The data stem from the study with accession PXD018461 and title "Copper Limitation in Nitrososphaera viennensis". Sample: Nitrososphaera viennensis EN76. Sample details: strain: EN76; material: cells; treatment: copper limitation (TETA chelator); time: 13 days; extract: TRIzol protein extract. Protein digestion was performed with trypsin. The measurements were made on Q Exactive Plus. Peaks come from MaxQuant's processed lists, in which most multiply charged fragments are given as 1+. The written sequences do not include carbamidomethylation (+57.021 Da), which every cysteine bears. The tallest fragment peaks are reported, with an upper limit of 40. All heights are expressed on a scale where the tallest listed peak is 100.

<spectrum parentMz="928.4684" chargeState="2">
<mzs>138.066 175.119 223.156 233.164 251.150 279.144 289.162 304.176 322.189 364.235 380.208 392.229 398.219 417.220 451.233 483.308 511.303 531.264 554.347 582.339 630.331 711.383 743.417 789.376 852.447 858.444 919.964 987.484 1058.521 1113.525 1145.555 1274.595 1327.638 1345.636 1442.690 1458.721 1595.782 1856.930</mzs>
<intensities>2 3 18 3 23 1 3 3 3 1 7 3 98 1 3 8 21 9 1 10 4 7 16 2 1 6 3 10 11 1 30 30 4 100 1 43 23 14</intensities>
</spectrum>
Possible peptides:
- FLHIAESAEDLVNQNR, near certain, 99%
Formula: C80H126N24O27; Monoisotopic mass: 1854.9224 Da; Backbone bonds with an ion: 14 of 15; Taxon: Nitrososphaera viennensis; Measured neutral mass: 1854.922 Da
Ions assigned:
y1 175.119
internal LH-28 223.156
a2 233.164
internal LH 251.150
y2 289.162
internal HIA 322.189
internal LHI 364.235
b3-18 380.208
b3 398.219
y3 417.220
internal HIAE 451.233
a4 483.308
b4 511.303
y4 531.264
a5 554.347
b5 582.339
y5 630.331
b6 711.383
y6 743.417
y7 858.444
p-17^2 919.964
y8 987.484
y9 1058.521
b10 1113.525
y10 1145.555
y11 1274.595
y12 1345.636
y13 1458.721
y14 1595.782